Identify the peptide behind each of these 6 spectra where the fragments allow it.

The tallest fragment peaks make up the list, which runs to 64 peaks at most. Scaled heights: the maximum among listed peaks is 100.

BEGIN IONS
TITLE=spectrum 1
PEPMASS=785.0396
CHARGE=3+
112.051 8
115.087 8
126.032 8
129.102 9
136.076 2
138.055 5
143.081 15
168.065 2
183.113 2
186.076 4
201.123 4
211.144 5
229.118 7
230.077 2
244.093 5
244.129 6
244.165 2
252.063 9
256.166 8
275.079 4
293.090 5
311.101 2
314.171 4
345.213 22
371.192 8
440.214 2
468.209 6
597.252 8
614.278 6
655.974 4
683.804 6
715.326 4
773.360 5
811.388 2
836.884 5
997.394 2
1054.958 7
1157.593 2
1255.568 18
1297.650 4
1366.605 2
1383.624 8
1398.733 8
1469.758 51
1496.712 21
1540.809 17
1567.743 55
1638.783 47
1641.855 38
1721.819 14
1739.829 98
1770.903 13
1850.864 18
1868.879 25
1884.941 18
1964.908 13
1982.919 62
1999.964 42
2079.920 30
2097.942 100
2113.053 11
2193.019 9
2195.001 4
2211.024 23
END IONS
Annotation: a2 (115.087); y1-H2O (129.102); b2 (143.081); int(LD-CO) (201.123); int(LD) (229.118); int(DN) (230.077); int(NE) (244.093); int(TAA) (244.129); b3 (256.166); y3 (345.213); b4 (371.192); b5-NH3 (468.209); b6-NH3 (597.252); b6 (614.278); y12-NH3(2+) (683.804); b7 (715.326); y15-NH3(2+) (811.388); y11-H3PO4 (1157.593); y11 (1255.568); y12-NH3 (1366.605); y12 (1383.624); y13-H3PO4 (1398.733); y14-H3PO4 (1469.758); y13 (1496.712); y15-H3PO4 (1540.809); y14 (1567.743); y15 (1638.783); y16-H3PO4 (1641.855); y16-H2O (1721.819); y16 (1739.829); y17-H3PO4 (1770.903); y17-H2O (1850.864); y17 (1868.879); y18-H3PO4 (1884.941); y18-H2O (1964.908); y18 (1982.919); y19-H3PO4 (1999.964); y19-H2O (2079.920); y19 (2097.942); y20-H3PO4 (2113.053); y20-H2O (2193.019); y20 (2211.024)
Call: AALDNETAALQGTETGRQT(+79.97)PTK 0.80; alternatively AALDNETAALQGTET(+79.97)GRQTPTK 0.15; alternatively AALDNETAALQGT(+79.97)ETGRQTPTK 0.05
Too few site-determining ions to place the modification firmly.
From protein: Mic1 domain-containing protein (A0A913YMA1) | Protein's organism: Exaiptasia diaphana

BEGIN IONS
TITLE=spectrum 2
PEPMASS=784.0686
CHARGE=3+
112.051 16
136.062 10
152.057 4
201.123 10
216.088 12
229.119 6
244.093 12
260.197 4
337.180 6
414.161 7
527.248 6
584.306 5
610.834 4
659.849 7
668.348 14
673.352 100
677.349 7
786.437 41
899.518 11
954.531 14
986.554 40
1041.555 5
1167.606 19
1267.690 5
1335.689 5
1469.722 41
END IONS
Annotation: a2 (201.123); b2 (229.119); y2 (260.197); y6(2+) (337.180); int(PSND) (414.161); int(PSNDI) (527.248); b11-H3PO4(2+) (584.306); y6 (673.352); b13-H3PO4(2+) (677.349); y7 (786.437); y8 (899.518); b8 (954.531); y9 (986.554); b9 (1041.555); b11-H3PO4 (1167.606)
Call: EVLVRDELSGS(+79.97)VSILPSNDIK 0.55; alternatively EVLVRDELS(+79.97)GSVSILPSNDIK 0.35
Too few site-determining ions to place the modification firmly.
From protein: DUF885 domain-containing protein (A0A913WUT2) | Protein's organism: Exaiptasia diaphana

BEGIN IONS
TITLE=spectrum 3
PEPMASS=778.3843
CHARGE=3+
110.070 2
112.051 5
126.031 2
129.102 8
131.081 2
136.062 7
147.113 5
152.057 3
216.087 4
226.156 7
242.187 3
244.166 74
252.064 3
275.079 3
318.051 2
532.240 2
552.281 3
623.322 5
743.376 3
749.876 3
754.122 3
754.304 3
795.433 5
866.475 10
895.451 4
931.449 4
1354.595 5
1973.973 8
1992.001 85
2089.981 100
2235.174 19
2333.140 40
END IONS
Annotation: immonium H (110.070); y1-H2O (129.102); y1 (147.113); y2-H2O (226.156); b2 (242.187); y2 (244.166); y7 (795.433); y8 (866.475); b18(2+) (931.449); b13 (1354.595); b20-H3PO4 (1992.001); b20 (2089.981); parent (2333.140)
Call: KLSSQLEASGAS(+79.97)DIASHVLDPK 0.25; alternatively KLSSQLEAS(+79.97)GASDIASHVLDPK 0.20; alternatively KLS(+79.97)SQLEASGASDIASHVLDPK 0.20; alternatively KLSS(+79.97)QLEASGASDIASHVLDPK 0.20
Too few site-determining ions to place the modification firmly.
From protein: WD repeat-containing protein 11 (A0A913WVL9) | Protein's organism: Exaiptasia diaphana

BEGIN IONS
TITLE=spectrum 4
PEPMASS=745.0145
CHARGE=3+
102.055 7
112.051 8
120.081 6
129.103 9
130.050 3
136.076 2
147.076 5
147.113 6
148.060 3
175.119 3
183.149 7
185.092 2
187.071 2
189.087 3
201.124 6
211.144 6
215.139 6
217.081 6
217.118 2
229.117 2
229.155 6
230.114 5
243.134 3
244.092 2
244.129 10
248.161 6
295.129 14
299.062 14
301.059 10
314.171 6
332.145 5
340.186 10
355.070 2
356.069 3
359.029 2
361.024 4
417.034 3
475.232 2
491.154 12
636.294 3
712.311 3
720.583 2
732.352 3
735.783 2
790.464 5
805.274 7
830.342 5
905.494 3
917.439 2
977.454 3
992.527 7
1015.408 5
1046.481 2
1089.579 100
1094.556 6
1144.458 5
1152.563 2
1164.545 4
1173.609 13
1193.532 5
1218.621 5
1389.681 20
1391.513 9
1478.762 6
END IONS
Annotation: a1 (102.055); y1-H2O (129.103); y1 (147.113); y2 (248.161); int(EPL) (340.186); int(PS(+79.97)PE) (491.154); y7 (790.464); b7 (805.274); y8 (905.494); b9-H3PO4 (917.439); y9 (992.527); b9 (1015.408); b10-H3PO4 (1046.481); y10 (1089.579); b10 (1144.458); y11 (1218.621)
Call: EANPS(+79.97)PEPLEPSDTQTLVTK 0.90
Backbone bonds with an ion: 8 of 19 | From protein: Pre-mRNA-splicing regulator WTAP (A0A913XYA7) | Protein's organism: Exaiptasia diaphana

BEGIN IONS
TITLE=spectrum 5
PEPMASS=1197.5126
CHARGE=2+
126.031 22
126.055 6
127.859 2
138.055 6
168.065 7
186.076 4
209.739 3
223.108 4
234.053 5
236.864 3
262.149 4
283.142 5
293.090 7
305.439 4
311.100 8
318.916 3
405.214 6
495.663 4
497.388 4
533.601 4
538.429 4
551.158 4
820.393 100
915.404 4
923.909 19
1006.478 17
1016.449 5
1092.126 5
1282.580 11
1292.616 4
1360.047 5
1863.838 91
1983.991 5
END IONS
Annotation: y2 (262.149); int(PGQ) (283.142); y7 (820.393); y16-NH3(2+) (923.909); y8 (1006.478); y10 (1282.580); y16 (1863.838)
Call: S(+79.97)YSLPGQQGNEFWPENFASR 0.55; alternatively SY(+79.97)SLPGQQGNEFWPENFASR 0.20; alternatively SYS(+79.97)LPGQQGNEFWPENFASR 0.10
Too few site-determining ions to place the modification firmly.
From protein: KATNIP domain-containing protein (A0A913XHR0) | Protein's organism: Exaiptasia diaphana

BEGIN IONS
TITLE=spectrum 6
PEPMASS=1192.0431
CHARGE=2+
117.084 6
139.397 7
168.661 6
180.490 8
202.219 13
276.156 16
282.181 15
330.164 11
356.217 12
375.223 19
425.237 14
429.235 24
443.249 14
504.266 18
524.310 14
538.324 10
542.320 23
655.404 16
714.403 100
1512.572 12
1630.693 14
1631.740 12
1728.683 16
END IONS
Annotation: y2 (276.156); b3-H2O (282.181); int(SLE) (330.164); int(LEL) (356.217); y3 (375.223); b4 (429.235); int(SLEL) (443.249); y4 (504.266); b5-H2O (524.310); b5 (542.320); b6 (655.404); y6 (714.403); y15-H3PO4 (1630.693); y15 (1728.683)
Call: VSLELLDTGDTNS(+79.97)EDPLEVEK 0.45; alternatively VSLELLDT(+79.97)GDTNSEDPLEVEK 0.25; alternatively VSLELLDTGDT(+79.97)NSEDPLEVEK 0.20
Too few site-determining ions to place the modification firmly.
From protein: Paired amphipathic helix protein Sin3b (A0A913X7D4) | Protein's organism: Exaiptasia diaphana

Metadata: Source organism: Exaiptasia diaphana. Protease for the digest: trypsin. Note that fragments of known charge are reported as if singly charged.